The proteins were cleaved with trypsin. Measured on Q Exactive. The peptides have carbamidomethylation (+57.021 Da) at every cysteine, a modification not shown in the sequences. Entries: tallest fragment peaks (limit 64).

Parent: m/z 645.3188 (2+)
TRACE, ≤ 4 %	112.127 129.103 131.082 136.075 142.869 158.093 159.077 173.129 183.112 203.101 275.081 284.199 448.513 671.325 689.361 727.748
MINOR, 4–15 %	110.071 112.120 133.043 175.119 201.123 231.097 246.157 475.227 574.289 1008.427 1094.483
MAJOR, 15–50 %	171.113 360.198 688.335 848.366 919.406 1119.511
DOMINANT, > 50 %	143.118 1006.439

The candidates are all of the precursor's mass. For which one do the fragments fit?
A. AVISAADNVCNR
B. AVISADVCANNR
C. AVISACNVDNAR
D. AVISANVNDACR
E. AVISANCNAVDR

The answer is C, AVISACNVDNAR.

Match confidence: very strong
Annotated peaks: 131.082 = internal SA-CO, 133.043 = C(cam) immonium, 143.118 = a2, 158.093 = y1-NH3, 159.077 = internal SA, 171.113 = b2, 173.129 = internal IS-CO, 175.119 = y1, 183.112 = internal IS-H2O, 201.123 = internal IS, 246.157 = y2, 275.081 = internal CN, 284.199 = b3, 360.198 = y3, 475.227 = y4, 574.289 = y5, 688.335 = y6, 848.366 = y7, 919.406 = y8, 1006.439 = y9, 1119.511 = y10